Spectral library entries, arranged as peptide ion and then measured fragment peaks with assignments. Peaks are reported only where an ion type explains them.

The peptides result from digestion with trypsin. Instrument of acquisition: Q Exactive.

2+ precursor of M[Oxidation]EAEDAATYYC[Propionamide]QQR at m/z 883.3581
136.0760	57	immonium Y
155.0819	11	int AT-H2O
158.0924	10	y1-NH3
173.0926	7	int AT
175.1194	54	y1
201.0873	7	int EA
213.0874	21	b2-CH4SO
249.0904	49	a2
259.0750	41	b2-H2O
277.0858	98	b2
284.1242	49	b3-CH4SO
303.1129	6	int C[Propionamide]Q
303.1792	12	y2
316.1142	13	int AED
330.1122	18	b3-H2O
348.1229	98	b3
431.2365	22	y3
445.1582	5	int EAED
477.1656	12	b4
574.1810	7	b5-H2O
588.2570	12	y4-NH3
592.1941	11	b5
599.2324	11	b6-CH4SO
605.2833	56	y4
645.2240	9	b6-H2O
645.2785	14	y10 2+
768.3461	70	y5
931.4095	64	y6
1032.4574	100	y7
1103.4960	88	y8
1174.5321	77	y9
1289.5624	74	y10
1418.5985	47	y11
1489.6328	42	y12
Estimated confidence: 90%